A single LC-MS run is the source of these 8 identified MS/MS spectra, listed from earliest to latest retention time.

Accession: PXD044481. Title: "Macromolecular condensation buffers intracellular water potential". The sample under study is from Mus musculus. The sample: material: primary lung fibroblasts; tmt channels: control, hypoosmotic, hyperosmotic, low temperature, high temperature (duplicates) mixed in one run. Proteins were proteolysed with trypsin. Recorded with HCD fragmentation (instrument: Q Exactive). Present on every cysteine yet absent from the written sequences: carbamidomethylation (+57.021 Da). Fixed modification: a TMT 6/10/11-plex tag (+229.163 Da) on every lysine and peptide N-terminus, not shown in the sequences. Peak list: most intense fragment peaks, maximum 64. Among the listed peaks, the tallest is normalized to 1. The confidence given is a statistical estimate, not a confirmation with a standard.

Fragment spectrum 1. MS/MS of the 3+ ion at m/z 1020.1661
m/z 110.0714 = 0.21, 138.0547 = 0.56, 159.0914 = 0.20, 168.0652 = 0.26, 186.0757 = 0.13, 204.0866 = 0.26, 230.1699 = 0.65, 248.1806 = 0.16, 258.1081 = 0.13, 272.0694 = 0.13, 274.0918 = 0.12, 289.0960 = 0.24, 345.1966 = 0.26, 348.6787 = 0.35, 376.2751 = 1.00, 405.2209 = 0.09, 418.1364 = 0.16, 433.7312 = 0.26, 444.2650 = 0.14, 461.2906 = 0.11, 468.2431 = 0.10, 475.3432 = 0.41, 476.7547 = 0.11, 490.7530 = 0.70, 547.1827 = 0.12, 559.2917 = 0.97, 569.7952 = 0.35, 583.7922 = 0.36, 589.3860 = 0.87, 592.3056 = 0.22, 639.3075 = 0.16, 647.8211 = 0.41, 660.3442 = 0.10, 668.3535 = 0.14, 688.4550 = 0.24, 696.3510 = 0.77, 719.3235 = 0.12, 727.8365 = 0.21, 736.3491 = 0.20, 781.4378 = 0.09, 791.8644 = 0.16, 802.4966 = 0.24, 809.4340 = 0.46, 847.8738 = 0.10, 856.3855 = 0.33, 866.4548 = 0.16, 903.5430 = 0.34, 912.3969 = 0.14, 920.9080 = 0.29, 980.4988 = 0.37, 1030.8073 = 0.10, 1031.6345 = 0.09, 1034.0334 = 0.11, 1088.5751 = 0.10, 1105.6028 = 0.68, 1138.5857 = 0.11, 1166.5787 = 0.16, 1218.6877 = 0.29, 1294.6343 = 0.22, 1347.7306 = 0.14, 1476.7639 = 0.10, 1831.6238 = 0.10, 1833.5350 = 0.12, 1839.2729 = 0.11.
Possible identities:
* DVDHLGNWQCQEEISDTNVNVK (0.99)
Precursor mass error: -3.4 ppm
Protein match: Ubiquitin carboxyl-terminal hydrolase 40 (Usp40, Q8BWR4)
Residues the ladder does not order: S15-D16
Assigned peaks:
* 110.0714 = imm. H
* 159.0914 = imm. W
* 230.1699 = whole tag
* 258.1081 = int QE
* 289.0960 = int QC
* 345.1966 = b1
* 348.6787 = b4 2+
* 376.2751 = y1
* 405.2209 = b5 2+
* 418.1364 = int CQE
* 433.7312 = b6 2+
* 444.2650 = b2
* 475.3432 = y2
* 490.7530 = b7 2+
* 547.1827 = int CQEE
* 559.2917 = b3
* 583.7922 = b8 2+
* 589.3860 = y3
* 639.3075 = b9-NH3 2+
* 647.8211 = b9 2+
* 668.3535 = a4
* 688.4550 = y4
* 696.3510 = b4
* 719.3235 = b10-NH3 2+
* 727.8365 = b10 2+
* 781.4378 = a5
* 791.8644 = b11 2+
* 802.4966 = y5
* 809.4340 = b5
* 847.8738 = b12-NH3 2+
* 856.3855 = b12 2+
* 866.4548 = b6
* 903.5430 = y6
* 912.3969 = b13-NH3 2+
* 920.9080 = b13 2+
* 980.4988 = b7
* 1088.5751 = y8-NH3
* 1105.6028 = y8
* 1138.5857 = a8
* 1166.5787 = b8
* 1218.6877 = y9
* 1294.6343 = b9
* 1347.7306 = y10
* 1476.7639 = y11

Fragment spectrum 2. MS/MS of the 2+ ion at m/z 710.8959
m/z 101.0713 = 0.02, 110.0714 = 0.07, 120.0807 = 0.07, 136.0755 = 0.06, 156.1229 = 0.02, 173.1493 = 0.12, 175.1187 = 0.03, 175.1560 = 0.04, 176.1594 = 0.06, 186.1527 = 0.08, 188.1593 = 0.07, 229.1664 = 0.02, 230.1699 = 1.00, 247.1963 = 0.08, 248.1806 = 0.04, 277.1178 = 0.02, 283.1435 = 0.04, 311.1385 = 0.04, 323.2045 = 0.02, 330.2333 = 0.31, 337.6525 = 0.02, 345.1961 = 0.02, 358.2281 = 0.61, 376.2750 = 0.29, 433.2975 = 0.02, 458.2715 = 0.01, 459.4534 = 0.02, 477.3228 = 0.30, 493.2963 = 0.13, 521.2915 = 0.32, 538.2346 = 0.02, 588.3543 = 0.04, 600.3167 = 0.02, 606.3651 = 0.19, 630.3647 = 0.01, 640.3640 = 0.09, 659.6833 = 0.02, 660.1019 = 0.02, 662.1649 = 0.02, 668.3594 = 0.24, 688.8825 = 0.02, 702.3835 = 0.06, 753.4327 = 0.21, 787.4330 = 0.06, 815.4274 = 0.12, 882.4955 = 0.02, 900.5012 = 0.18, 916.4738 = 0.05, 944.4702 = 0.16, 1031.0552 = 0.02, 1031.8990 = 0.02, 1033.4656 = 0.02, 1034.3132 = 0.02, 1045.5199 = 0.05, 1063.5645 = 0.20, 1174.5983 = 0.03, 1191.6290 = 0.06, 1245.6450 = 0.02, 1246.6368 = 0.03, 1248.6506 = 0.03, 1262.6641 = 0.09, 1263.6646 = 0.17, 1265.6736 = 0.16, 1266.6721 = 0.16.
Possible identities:
* QYFFETK (0.99)
Precursor mass error: -2.2 ppm
Protein match: Beta-nerve growth factor (Ngf, P01139)
Residues the ladder does not order: none
Assigned peaks:
* 101.0713 = imm. Q
* 120.0807 = imm. F
* 136.0755 = imm. Y
* 230.1699 = whole tag
* 277.1178 = int FE
* 283.1435 = int YF-CO
* 311.1385 = int YF
* 330.2333 = a1
* 358.2281 = b1
* 376.2750 = y1
* 477.3228 = y2
* 493.2963 = a2
* 521.2915 = b2
* 588.3543 = y3-H2O
* 606.3651 = y3
* 640.3640 = a3
* 668.3594 = b3
* 702.3835 = precursor-NH3 2+
* 753.4327 = y4
* 787.4330 = a4
* 815.4274 = b4
* 882.4955 = y5-H2O
* 900.5012 = y5
* 916.4738 = a5
* 944.4702 = b5
* 1045.5199 = b6
* 1063.5645 = y6

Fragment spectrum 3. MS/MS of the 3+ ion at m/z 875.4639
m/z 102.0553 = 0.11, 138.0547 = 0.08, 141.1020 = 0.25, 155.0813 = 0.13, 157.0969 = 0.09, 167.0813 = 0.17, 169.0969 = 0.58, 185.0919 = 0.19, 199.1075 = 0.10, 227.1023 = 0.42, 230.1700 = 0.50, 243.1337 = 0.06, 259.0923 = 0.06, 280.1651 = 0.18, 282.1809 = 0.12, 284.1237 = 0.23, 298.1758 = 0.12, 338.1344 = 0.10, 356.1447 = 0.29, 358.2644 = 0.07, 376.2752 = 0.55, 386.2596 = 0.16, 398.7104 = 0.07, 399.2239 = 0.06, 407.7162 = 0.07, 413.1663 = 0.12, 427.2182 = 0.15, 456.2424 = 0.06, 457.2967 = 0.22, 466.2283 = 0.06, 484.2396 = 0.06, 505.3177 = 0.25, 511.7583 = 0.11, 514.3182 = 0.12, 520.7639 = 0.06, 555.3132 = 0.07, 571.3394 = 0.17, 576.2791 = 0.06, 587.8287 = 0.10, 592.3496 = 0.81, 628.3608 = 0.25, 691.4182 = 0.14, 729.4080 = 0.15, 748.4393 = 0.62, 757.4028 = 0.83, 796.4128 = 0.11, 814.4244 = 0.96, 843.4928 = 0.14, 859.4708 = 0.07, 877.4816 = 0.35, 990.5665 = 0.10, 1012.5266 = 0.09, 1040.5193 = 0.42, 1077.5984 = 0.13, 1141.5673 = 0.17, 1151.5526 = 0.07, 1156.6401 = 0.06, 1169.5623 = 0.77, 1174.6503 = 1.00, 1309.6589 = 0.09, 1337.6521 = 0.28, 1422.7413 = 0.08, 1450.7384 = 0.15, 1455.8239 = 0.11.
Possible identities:
* GVAGGGEGPEEPALPSLEGVSEK (0.99)
Precursor mass error: -1.8 ppm
Protein match: E3 ubiquitin-protein ligase RING1 (Ring1, O35730)
Residues the ladder does not order: G1-V2, P9-E10, P12-A13
Assigned peaks:
* 102.0553 = imm. E
* 141.1020 = int PA-CO
* 155.0813 = int GP
* 157.0969 = int GV
* 167.0813 = int PS-H2O
* 169.0969 = int PA
* 185.0919 = int PS
* 199.1075 = int PE-CO
* 227.1023 = int PE
* 230.1700 = whole tag
* 243.1337 = int LE
* 259.0923 = int EE
* 280.1651 = int LPS-H2O
* 282.1809 = int PAL
* 284.1237 = int EGP
* 298.1758 = int LPS
* 338.1344 = int PEE-H2O
* 356.1447 = int PEE
* 358.2644 = a2
* 376.2752 = y1
* 386.2596 = b2
* 399.2239 = int LEGV
* 413.1663 = int EGPE
* 427.2182 = int PSLE
* 457.2967 = b3
* 484.2396 = int PSLEG
* 505.3177 = y2
* 514.3182 = b4
* 571.3394 = b5
* 587.8287 = y9 2+
* 592.3496 = y3
* 628.3608 = b6
* 691.4182 = y4
* 729.4080 = a7
* 748.4393 = y5
* 757.4028 = b7
* 796.4128 = b8-H2O
* 814.4244 = b8
* 859.4708 = y6-H2O
* 877.4816 = y6
* 990.5665 = y7
* 1012.5266 = a10
* 1040.5193 = b10
* 1077.5984 = y8
* 1141.5673 = a11
* 1151.5526 = b11-H2O
* 1156.6401 = y9-H2O
* 1169.5623 = b11
* 1174.6503 = y9
* 1309.6589 = a13
* 1337.6521 = b13
* 1422.7413 = a14
* 1450.7384 = b14
* 1455.8239 = y12

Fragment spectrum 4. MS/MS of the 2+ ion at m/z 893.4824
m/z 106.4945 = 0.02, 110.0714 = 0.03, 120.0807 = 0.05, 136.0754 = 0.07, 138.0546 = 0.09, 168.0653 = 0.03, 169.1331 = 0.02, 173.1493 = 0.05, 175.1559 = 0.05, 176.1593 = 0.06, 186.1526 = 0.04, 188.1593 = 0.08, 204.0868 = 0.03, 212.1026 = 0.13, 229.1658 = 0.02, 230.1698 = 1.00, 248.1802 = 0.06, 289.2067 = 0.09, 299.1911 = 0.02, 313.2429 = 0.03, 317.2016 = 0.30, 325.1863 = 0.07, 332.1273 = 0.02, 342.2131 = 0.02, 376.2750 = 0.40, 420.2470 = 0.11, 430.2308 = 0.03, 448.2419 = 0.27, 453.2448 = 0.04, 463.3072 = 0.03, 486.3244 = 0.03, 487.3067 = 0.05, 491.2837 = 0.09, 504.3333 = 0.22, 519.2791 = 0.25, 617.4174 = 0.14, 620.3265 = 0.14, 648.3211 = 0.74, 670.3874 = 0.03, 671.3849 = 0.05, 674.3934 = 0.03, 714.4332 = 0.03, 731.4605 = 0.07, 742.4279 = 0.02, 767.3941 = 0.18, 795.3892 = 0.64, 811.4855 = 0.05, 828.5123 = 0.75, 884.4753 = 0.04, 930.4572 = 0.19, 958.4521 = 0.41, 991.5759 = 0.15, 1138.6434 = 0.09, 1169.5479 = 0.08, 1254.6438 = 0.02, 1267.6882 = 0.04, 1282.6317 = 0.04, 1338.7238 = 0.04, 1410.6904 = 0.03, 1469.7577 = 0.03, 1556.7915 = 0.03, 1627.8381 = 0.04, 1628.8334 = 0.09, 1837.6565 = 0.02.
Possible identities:
* SMAEFYPNLQK (0.99)
Precursor mass error: -1.9 ppm
Protein match: StAR-related lipid transfer protein 5 (Stard5, Q9EPQ7)
Residues the ladder does not order: none
Assigned peaks:
* 120.0807 = imm. F
* 136.0754 = imm. Y
* 212.1026 = int PN
* 230.1698 = whole tag
* 289.2067 = a1
* 317.2016 = b1
* 325.1863 = int PNL
* 332.1273 = int MAE
* 376.2750 = y1
* 420.2470 = a2
* 430.2308 = b2-H2O
* 448.2419 = b2
* 453.2448 = int PNLQ
* 486.3244 = y2-H2O
* 487.3067 = y2-NH3
* 491.2837 = a3
* 504.3333 = y2
* 519.2791 = b3
* 617.4174 = y3
* 620.3265 = a4
* 648.3211 = b4
* 714.4332 = y4-NH3
* 731.4605 = y4
* 767.3941 = a5
* 795.3892 = b5
* 811.4855 = y5-NH3
* 828.5123 = y5
* 884.4753 = precursor-H2O 2+
* 930.4572 = a6
* 958.4521 = b6
* 991.5759 = y6
* 1138.6434 = y7
* 1169.5479 = b8
* 1254.6438 = a9
* 1267.6882 = y8
* 1282.6317 = b9
* 1338.7238 = y9
* 1410.6904 = b10
* 1469.7577 = y10

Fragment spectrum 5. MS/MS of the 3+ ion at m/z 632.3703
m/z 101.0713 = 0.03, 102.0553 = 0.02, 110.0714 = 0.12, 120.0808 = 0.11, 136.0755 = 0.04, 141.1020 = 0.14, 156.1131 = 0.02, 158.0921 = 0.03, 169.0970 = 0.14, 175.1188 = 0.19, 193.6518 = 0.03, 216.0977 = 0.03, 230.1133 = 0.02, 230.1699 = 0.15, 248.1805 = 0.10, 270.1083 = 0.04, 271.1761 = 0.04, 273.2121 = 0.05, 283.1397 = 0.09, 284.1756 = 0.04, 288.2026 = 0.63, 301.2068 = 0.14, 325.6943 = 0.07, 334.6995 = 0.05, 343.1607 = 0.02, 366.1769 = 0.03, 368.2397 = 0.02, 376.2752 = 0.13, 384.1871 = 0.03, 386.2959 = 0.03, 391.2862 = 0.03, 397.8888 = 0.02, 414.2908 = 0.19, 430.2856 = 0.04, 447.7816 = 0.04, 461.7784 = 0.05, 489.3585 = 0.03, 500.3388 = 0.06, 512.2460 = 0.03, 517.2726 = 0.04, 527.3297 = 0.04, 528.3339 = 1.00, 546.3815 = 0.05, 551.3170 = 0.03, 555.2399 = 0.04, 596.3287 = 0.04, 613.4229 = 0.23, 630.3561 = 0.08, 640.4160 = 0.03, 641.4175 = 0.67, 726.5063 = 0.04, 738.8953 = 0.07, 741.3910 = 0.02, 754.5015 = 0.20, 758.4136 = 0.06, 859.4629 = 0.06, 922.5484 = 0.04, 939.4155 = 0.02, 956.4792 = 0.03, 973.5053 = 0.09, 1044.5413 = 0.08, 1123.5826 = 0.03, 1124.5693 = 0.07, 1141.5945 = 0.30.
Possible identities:
* AINLLPANTQINDIR (0.99)
Precursor mass error: +2.7 ppm
Residues the ladder does not order: N12-D13
Assigned peaks:
* 101.0713 = imm. Q
* 141.1020 = int PA-CO
* 158.0921 = y1-NH3
* 169.0970 = int PA
* 175.1188 = y1
* 216.0977 = int NT
* 230.1133 = int TQ
* 230.1699 = whole tag
* 271.1761 = y2-NH3
* 273.2121 = a1
* 283.1397 = int PAN
* 288.2026 = y2
* 301.2068 = b1
* 343.1607 = int IND
* 384.1871 = int PANT
* 386.2959 = a2
* 414.2908 = b2
* 500.3388 = a3
* 512.2460 = int PANTQ
* 517.2726 = y4
* 528.3339 = b3
* 613.4229 = a4
* 630.3561 = y5
* 641.4175 = b4
* 726.5063 = a5
* 741.3910 = y6-NH3
* 754.5015 = b5
* 758.4136 = y6
* 859.4629 = y7
* 956.4792 = y8-NH3
* 973.5053 = y8
* 1044.5413 = y9
* 1123.5826 = y10-H2O
* 1124.5693 = y10-NH3
* 1141.5945 = y10

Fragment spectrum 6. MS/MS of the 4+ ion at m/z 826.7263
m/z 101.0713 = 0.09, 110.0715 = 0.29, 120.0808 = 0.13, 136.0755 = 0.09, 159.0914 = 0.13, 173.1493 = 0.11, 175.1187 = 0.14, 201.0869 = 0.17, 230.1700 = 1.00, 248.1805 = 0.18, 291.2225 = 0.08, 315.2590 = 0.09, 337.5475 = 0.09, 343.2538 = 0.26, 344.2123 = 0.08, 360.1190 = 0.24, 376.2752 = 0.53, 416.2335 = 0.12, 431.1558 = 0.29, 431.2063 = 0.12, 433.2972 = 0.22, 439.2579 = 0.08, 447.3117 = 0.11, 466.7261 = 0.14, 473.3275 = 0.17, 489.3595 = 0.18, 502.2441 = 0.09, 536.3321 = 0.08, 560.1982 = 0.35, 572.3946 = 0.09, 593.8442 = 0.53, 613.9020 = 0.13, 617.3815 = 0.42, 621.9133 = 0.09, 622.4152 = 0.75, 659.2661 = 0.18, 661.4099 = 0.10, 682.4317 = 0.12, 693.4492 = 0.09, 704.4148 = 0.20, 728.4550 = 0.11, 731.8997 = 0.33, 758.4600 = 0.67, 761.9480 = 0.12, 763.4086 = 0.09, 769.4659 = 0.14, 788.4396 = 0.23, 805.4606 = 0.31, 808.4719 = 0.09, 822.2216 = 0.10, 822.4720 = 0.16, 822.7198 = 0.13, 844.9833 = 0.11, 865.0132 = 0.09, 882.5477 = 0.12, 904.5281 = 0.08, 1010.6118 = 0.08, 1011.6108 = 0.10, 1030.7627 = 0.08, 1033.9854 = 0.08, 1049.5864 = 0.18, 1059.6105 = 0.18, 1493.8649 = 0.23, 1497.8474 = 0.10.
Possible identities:
* NLKQEDFELLCPDGTRKPVK (0.99)
Precursor mass error: -2.2 ppm
Residues the ladder does not order: L2-E5, F7-E8, P12-D13, G14-K17, P18-V19
Assigned peaks:
* 101.0713 = imm. Q
* 120.0808 = imm. F
* 230.1700 = whole tag
* 344.2123 = b1
* 376.2752 = y1
* 536.3321 = b5 2+
* 572.3946 = y3
* 593.8442 = b6 2+
* 613.9020 = y7-NH3 2+
* 622.4152 = y7 2+
* 728.4550 = y9 2+
* 731.8997 = b8 2+
* 788.4396 = b9 2+
* 808.4719 = y10 2+
* 822.2216 = precursor-H2O 4+
* 822.4720 = precursor-NH3 4+
* 822.7198 = precursor-NH3 4+ isotope
* 844.9833 = b10 2+
* 865.0132 = y11 2+
* 1059.6105 = y14 2+

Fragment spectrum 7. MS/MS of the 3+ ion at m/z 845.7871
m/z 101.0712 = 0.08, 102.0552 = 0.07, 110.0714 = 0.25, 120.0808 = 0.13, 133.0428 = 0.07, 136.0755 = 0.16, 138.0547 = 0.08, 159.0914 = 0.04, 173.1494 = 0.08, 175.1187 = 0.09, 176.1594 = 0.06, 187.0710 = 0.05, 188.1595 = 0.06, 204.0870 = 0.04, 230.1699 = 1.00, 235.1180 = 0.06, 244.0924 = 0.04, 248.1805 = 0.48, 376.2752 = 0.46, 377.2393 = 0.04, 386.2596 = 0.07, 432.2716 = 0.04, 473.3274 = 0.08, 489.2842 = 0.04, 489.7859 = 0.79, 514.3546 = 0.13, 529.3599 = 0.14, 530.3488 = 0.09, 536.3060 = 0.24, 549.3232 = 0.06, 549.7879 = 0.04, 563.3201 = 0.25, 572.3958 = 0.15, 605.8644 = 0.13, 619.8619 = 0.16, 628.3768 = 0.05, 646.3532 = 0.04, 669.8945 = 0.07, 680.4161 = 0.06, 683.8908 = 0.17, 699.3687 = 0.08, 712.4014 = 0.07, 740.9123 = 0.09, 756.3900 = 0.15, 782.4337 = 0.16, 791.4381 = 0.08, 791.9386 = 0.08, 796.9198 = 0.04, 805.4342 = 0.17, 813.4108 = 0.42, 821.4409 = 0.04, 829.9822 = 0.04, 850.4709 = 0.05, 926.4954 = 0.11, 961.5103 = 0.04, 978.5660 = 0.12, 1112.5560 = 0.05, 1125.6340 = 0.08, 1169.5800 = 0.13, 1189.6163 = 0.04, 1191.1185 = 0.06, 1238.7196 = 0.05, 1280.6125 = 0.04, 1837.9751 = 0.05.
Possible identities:
* FKEDFLQGGEIGGYCK (0.99)
Precursor mass error: -2.1 ppm
Protein match: EGF domain-specific O-linked N-acetylglucosamine transferase (Eogt, Q8BYW9)
Residues the ladder does not order: K2-E3
Assigned peaks:
* 101.0712 = imm. Q
* 102.0552 = imm. E
* 120.0808 = imm. F
* 133.0428 = imm. C(cam)
* 136.0755 = imm. Y
* 187.0710 = int GE
* 230.1699 = whole tag
* 244.0924 = int GGE
* 376.2752 = y1
* 377.2393 = b1
* 432.2716 = b3 2+
* 489.7859 = b4 2+
* 536.3060 = y2
* 563.3201 = b5 2+
* 619.8619 = b6 2+
* 683.8908 = b7 2+
* 699.3687 = y3
* 712.4014 = b8 2+
* 740.9123 = b9 2+
* 756.3900 = y4
* 796.9198 = b10-NH3 2+
* 805.4342 = b10 2+
* 813.4108 = y5
* 926.4954 = y6
* 978.5660 = b4
* 1112.5560 = y8
* 1125.6340 = b5
* 1169.5800 = y9
* 1238.7196 = b6
* 1280.6125 = y10-NH3

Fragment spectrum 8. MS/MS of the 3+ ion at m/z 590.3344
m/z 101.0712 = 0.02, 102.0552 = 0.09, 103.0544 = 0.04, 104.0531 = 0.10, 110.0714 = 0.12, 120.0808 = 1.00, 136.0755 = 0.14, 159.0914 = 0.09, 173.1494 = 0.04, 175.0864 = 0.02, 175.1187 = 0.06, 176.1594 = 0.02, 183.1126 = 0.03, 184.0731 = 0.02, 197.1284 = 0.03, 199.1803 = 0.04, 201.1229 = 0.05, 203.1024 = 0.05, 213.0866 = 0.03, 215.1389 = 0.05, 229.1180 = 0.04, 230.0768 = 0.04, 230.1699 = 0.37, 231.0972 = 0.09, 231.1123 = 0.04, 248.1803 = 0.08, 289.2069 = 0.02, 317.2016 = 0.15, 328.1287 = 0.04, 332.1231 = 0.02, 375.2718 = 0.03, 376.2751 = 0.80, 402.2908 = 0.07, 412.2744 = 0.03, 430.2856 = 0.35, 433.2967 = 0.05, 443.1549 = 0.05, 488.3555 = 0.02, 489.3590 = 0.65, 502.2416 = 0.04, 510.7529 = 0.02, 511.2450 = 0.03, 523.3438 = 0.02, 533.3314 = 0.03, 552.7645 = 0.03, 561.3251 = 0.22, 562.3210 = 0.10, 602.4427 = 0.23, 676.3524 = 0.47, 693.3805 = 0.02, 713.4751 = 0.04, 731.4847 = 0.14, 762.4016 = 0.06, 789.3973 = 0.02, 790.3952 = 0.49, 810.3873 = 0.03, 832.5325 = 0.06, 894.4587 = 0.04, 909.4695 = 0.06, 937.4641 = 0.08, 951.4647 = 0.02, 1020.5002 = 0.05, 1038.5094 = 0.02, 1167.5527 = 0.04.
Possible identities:
* SIMDNFTEIIK (0.99)
Precursor mass error: -1.9 ppm
Protein match: Mediator of RNA polymerase II transcription subunit 22 (Med22, Q62276)
Residues the ladder does not order: none
Assigned peaks:
* 102.0552 = imm. E
* 104.0531 = imm. M
* 120.0808 = imm. F
* 203.1024 = int TE-CO
* 213.0866 = int TE-H2O
* 230.0768 = int DN
* 230.1699 = whole tag
* 231.0972 = int TE
* 289.2069 = a1
* 317.2016 = b1
* 376.2751 = y1
* 402.2908 = a2
* 412.2744 = b2-H2O
* 430.2856 = b2
* 489.3590 = y2
* 533.3314 = a3
* 561.3251 = b3
* 602.4427 = y3
* 676.3524 = b4
* 713.4751 = y4-H2O
* 731.4847 = y4
* 762.4016 = a5
* 790.3952 = b5
* 832.5325 = y5
* 909.4695 = a6
* 937.4641 = b6
* 1020.5002 = b7-H2O
* 1038.5094 = b7
* 1167.5527 = b8